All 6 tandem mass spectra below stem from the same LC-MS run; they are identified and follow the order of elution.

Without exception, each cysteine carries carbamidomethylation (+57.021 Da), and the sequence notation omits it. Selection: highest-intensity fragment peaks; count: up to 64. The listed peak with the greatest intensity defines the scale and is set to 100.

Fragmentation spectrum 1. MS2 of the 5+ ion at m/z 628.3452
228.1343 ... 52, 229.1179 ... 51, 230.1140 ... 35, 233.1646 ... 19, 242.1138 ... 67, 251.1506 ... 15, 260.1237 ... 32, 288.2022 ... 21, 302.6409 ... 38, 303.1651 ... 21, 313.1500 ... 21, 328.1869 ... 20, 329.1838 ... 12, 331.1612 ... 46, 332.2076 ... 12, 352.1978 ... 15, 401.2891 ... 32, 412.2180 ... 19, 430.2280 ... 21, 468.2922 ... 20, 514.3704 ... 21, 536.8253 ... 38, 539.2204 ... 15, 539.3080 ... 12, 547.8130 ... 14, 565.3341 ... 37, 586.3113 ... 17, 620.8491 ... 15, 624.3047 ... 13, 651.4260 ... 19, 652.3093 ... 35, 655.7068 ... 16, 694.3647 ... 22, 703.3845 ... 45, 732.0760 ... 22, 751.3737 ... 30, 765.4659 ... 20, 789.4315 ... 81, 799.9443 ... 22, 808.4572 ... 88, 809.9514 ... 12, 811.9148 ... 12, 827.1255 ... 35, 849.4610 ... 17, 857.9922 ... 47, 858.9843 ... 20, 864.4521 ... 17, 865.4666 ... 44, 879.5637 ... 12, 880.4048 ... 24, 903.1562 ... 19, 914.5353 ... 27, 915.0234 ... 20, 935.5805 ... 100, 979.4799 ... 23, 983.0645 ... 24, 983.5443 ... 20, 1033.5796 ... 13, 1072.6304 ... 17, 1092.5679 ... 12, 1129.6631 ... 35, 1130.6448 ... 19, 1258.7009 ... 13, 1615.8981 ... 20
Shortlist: {"TTGAVLDIGDGATHIVPIFEGHGLNHLILR picked at isotope +1": "99%"}
PTMs: none | Molecular formula: C141H226N40O41 | Theoretical neutral mass: 3135.6829 Da | Share of listed intensity explained: 77% | Order not shown by the fragments: T1-G3, G9-D10, G11-A12, P17-I18, G23-L24, L29-R30
Identified fragments: 228.1343 [int(LN)] | 229.1179 [int(LD)] | 230.1140 [int(TGA)] | 242.1138 [b3-H2O] | 251.1506 [int(HI)] | 260.1237 [b3] | 288.2022 [y2] | 303.1651 [a4] | 313.1500 [b4-H2O] | 328.1869 [int(VLD)] | 329.1838 [int(TGAV)] | 331.1612 [b4] | 352.1978 [int(THI)] | 401.2891 [y3] | 412.2180 [b5-H2O] | 430.2280 [b5] | 468.2922 [y8 2+] | 514.3704 [y4] | 536.8253 [y9 2+] | 539.3080 [y14 3+] | 565.3341 [y10 2+] | 620.8491 [y11-H2O 2+] | 651.4260 [y5] | 655.7068 [y17 3+] | 703.3845 [y12 2+] | 732.0760 [y20 3+] | 765.4659 [y6] | 789.4315 [y22 3+] | 799.9443 [y14-NH3 2+] | 808.4572 [y14 2+] | 827.1255 [y23 3+] | 857.9922 [y15 2+] | 865.4666 [y24 3+] | 903.1562 [y25 3+] | 914.5353 [y16 2+] | 935.5805 [y8] | 983.0645 [y17 2+] | 1033.5796 [y18 2+] | 1072.6304 [y9] | 1092.5679 [b22-H2O 2+] | 1129.6631 [y10] | 1258.7009 [y11] | 1615.8981 [y14]

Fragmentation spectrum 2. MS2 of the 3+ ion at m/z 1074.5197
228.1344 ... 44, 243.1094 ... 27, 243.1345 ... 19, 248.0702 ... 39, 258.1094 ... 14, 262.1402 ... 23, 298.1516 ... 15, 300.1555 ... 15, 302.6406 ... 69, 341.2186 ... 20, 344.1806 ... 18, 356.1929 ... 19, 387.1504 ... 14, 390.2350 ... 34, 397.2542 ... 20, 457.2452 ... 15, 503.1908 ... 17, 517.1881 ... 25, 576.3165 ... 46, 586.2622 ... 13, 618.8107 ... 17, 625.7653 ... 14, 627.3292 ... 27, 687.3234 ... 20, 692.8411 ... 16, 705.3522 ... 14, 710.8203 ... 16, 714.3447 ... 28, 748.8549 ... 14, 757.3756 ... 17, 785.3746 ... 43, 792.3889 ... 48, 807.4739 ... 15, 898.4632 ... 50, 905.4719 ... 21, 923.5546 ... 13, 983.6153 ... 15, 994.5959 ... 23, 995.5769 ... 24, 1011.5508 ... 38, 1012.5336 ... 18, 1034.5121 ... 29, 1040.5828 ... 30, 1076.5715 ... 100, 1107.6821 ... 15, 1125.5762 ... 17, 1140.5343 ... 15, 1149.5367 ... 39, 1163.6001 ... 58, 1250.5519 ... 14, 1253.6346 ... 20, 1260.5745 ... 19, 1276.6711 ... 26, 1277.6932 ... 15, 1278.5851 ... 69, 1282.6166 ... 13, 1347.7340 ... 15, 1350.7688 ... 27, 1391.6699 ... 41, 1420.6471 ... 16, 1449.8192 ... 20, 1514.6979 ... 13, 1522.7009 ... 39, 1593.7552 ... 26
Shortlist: {"AKGAEEQALLNQMELAMLEDELSEWKDK picked at isotope +2": "90%"}
PTMs: none | Molecular formula: C138H223N35O49S2 | Theoretical neutral mass: 3218.5475 Da | Share of listed intensity explained: 57% | Order not shown by the fragments: A1-E5, E6-Q7, D27-K28
Identified fragments: 228.1344 [int(LN)] | 243.1094 [int(NQ)] | 243.1345 [int(EL)] | 258.1094 [int(EQ)] | 262.1402 [y2] | 341.2186 [int(LLN)] | 344.1806 [y5-H2O 2+] | 356.1929 [int(LNQ)] | 387.1504 [int(EEQ)] | 390.2350 [y3] | 457.2452 [b5] | 503.1908 [int(NQME)] | 576.3165 [y4] | 618.8107 [b12-NH3 2+] | 627.3292 [b12 2+] | 687.3234 [y11-H2O 2+] | 692.8411 [b13 2+] | 705.3522 [y5] | 714.3447 [b7] | 748.8549 [b14-NH3 2+] | 757.3756 [b14 2+] | 785.3746 [b8] | 792.3889 [y6] | 898.4632 [b9] | 905.4719 [y7] | 1011.5508 [b10] | 1034.5121 [y8] | 1125.5762 [b11] | 1149.5367 [y9] | 1253.6346 [b12] | 1260.5745 [y10-H2O] | 1278.5851 [y10] | 1391.6699 [y11] | 1522.7009 [y12] | 1593.7552 [y13]

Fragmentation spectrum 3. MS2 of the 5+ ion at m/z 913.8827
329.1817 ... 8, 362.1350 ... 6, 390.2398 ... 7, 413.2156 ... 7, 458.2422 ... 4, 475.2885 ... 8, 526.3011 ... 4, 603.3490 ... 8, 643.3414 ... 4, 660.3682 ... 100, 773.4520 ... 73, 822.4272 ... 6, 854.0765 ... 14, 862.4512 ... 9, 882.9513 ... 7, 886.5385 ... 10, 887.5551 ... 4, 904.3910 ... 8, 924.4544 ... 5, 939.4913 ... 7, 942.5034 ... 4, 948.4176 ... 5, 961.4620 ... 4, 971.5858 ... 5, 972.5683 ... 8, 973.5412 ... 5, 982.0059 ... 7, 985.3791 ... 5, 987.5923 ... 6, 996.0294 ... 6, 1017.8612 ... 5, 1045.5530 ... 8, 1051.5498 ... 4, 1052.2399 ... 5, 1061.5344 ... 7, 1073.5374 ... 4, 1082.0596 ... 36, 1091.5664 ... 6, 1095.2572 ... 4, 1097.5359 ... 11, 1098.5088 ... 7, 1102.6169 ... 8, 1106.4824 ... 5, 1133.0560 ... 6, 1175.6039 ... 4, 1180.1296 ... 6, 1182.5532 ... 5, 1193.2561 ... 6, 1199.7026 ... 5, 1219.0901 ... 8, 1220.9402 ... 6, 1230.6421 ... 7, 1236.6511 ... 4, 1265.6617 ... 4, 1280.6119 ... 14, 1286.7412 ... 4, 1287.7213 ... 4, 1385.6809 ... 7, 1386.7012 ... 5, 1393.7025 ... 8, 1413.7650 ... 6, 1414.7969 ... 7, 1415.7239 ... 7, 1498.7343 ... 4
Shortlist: {"SLGAFLNLREEYKNELLGDPVISQHLNTFYDTLLGQNLTK picked at isotope +1": "90%", "SLGAFLNLREEYKNELLGDPVISQHLN(deam)TFYDTLLGQNLTK": "5%"}
Either deamidation, or the instrument picked a heavier isotope.
PTMs: none | Molecular formula: C206H323N53O64 | Theoretical neutral mass: 4563.3649 Da | Share of listed intensity explained: 60% | Order not shown by the fragments: S1-A4, F5-R9, K13-E15, G18-D19, P20-V21, S23-N27, N37-K40
Identified fragments, taking the likeliest candidate: 329.1817 [b4] | 413.2156 [int(LGQN)] | 458.2422 [b5-H2O] | 475.2885 [y4] | 603.3490 [y5] | 643.3414 [y6-NH3] | 660.3682 [y6] | 773.4520 [y7] | 862.4512 [y15-NH3 2+] | 882.9513 [b15 2+] | 886.5385 [y8] | 939.4913 [b16 2+] | 972.5683 [b9] | 987.5923 [y9] | 996.0294 [b17 2+] | 1017.8612 [b27 3+] | 1051.5498 [b28 3+] | 1073.5374 [b19-NH3 2+] | 1082.0596 [b19 2+] | 1102.6169 [y10] | 1180.1296 [b21 2+] | 1193.2561 [b31 3+] | 1230.6421 [b11] | 1236.6511 [b22 2+] | 1265.6617 [y11] | 1393.7025 [b12]

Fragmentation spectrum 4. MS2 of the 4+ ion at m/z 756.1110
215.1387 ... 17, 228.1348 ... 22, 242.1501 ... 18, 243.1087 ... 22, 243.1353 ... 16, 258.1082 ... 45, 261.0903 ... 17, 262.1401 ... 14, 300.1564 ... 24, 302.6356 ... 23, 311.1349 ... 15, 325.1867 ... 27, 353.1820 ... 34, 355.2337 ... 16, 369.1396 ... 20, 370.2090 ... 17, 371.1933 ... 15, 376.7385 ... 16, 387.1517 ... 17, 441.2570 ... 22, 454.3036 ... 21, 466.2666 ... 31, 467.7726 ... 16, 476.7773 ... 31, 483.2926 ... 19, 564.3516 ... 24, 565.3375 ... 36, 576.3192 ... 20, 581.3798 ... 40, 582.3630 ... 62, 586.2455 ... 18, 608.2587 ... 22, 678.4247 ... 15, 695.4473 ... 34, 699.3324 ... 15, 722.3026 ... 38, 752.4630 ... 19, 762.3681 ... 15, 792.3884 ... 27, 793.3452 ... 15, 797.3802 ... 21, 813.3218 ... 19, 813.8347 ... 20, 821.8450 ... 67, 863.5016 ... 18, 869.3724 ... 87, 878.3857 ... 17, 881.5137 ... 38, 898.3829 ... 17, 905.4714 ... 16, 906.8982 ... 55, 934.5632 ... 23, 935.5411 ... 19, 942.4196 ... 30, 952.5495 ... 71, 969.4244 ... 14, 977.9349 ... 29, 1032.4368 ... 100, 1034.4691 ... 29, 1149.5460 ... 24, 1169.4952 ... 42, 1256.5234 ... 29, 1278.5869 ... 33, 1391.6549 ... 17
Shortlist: {"GAEEQALLNQMELAMLEDELSEWKDK picked at isotope +1": "90%", "GAEEQALLN(deam)QMELAMLEDELSEWKDK": "5%"}
Either deamidation, or the instrument picked a heavier isotope.
PTMs: none | Molecular formula: C129H206N32O47S2 | Theoretical neutral mass: 3019.4155 Da | Share of listed intensity explained: 18% | Order not shown by the fragments: G1-E3, Q5-A6, L8-L13, A14-M15, D18-E19, W23-K24, D25-K26
Identified fragments, taking the likeliest candidate: 258.1082 [b3] | 262.1401 [y2] | 353.1820 [y5 2+] | 369.1396 [b4-H2O] | 387.1517 [b4] | 576.3192 [y4] | 586.2455 [b6] | 699.3324 [b7] | 792.3884 [y6] | 797.3802 [y13 2+] | 905.4714 [y7] | 1149.5460 [y9] | 1278.5869 [y10] | 1391.6549 [y11]

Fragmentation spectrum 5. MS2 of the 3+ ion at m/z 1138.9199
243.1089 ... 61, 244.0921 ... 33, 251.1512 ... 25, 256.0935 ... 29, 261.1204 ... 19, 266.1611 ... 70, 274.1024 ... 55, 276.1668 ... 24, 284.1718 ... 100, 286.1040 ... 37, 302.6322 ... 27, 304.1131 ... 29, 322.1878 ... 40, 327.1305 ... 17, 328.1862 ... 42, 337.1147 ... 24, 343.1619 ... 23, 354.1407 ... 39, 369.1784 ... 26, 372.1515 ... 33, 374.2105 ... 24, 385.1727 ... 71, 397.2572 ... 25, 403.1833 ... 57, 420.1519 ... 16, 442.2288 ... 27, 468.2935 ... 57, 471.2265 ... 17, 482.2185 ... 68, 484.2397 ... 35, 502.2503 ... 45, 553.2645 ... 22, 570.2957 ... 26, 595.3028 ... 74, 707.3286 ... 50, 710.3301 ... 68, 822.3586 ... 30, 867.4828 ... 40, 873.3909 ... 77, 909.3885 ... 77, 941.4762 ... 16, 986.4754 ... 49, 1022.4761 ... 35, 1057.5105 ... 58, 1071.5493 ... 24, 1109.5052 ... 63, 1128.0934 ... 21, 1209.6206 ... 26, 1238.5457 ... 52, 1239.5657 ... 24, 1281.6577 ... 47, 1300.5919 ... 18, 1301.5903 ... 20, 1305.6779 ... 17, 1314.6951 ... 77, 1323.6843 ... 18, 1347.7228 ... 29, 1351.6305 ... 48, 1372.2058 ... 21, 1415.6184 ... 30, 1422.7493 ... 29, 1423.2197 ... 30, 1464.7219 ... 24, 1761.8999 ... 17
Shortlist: {"VVENQTDPLYLFLSERLDGIEDNWVALHK picked at isotope +1": "99%"}
PTMs: none | Molecular formula: C155H237N39O48 | Theoretical neutral mass: 3412.7303 Da | Share of listed intensity explained: 32% | Order not shown by the fragments: V1-E3, Q5-T6, P8-L9, F12-L13, S14-D18, G19-D22, N23-V25, H28-K29
Identified fragments: 266.1611 [y2-H2O] | 284.1718 [y2] | 322.1878 [int(ALH)] | 328.1862 [b3] | 343.1619 [int(VEN)] | 354.1407 [int(ENQ-H2O)] | 372.1515 [int(ENQ)] | 397.2572 [y3] | 442.2288 [b4] | 468.2935 [y4] | 553.2645 [b5-NH3] | 867.4828 [y7] | 941.4762 [y16 2+] | 1071.5493 [y18 2+] | 1128.0934 [y19 2+] | 1209.6206 [y20 2+] | 1281.6577 [y11] | 1305.6779 [y22-H2O 2+] | 1314.6951 [y22 2+] | 1372.2058 [y23 2+] | 1464.7219 [b25-H2O 2+]

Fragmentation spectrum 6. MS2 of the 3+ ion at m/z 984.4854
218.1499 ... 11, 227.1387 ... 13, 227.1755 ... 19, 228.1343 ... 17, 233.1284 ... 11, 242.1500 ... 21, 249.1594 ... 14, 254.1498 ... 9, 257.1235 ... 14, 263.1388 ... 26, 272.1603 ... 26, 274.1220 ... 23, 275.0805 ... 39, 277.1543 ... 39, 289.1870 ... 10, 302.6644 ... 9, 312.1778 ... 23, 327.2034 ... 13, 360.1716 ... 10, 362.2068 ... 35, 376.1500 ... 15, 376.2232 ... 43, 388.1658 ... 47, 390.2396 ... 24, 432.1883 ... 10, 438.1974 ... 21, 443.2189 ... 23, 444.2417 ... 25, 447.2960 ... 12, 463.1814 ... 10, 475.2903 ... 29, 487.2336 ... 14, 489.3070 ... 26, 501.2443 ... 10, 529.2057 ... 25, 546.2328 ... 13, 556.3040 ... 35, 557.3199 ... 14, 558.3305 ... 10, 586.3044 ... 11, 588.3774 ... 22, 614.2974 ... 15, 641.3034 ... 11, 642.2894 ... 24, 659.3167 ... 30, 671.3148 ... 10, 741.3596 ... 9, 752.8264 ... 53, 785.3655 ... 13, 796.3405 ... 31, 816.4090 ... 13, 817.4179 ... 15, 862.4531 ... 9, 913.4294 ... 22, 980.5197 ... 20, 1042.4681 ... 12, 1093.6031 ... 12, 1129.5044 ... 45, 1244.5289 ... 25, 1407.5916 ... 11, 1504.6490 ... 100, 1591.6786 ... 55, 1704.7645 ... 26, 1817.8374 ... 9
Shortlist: {"SALCNIVVYLILSPYDSEQNDLMHR picked at isotope +1": "99%"}
PTMs: only the fixed ones | Molecular formula: C129H204N34O41S2 | Theoretical neutral mass: 2949.4365 Da | Share of listed intensity explained: 78% | Order not shown by the fragments: S1-L3, V7-L10, N20-D21, H24-R25
Identified fragments: 227.1755 [int(LI)] | 228.1343 [int(NI)] | 249.1594 [int(YL-CO)] | 254.1498 [b3-H2O] | 263.1388 [int(VY)] | 272.1603 [b3] | 274.1220 [int(LC)] | 275.0805 [int(CN)] | 277.1543 [int(YL)] | 312.1778 [y2] | 327.2034 [int(NIV)] | 362.2068 [int(VVY)] | 376.1500 [int(PYD)] | 376.2232 [int(VYL)] | 388.1658 [int(LCN)] | 390.2396 [int(YLI)] | 432.1883 [b4] | 443.2189 [y3] | 463.1814 [int(SPYD)] | 475.2903 [int(IVVY)] | 487.2336 [int(CNIV)] | 489.3070 [int(VYLI)] | 501.2443 [int(LCNI)] | 529.2057 [b5-NH3] | 546.2328 [b5] | 556.3040 [y4] | 641.3034 [b6-H2O] | 642.2894 [b6-NH3] | 659.3167 [b6] | 741.3596 [b7-NH3] | 752.8264 [y12 2+] | 785.3655 [y6] | 796.3405 [y13 2+] | 913.4294 [y7] | 1042.4681 [y8] | 1129.5044 [y9] | 1244.5289 [y10] | 1407.5916 [y11] | 1504.6490 [y12] | 1591.6786 [y13] | 1704.7645 [y14] | 1817.8374 [y15]

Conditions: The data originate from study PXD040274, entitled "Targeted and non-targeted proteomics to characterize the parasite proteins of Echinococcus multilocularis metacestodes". The sample is from Echinococcus multilocularis. Peptides were produced with trypsin as the protease. Peptides were fragmented with HCD.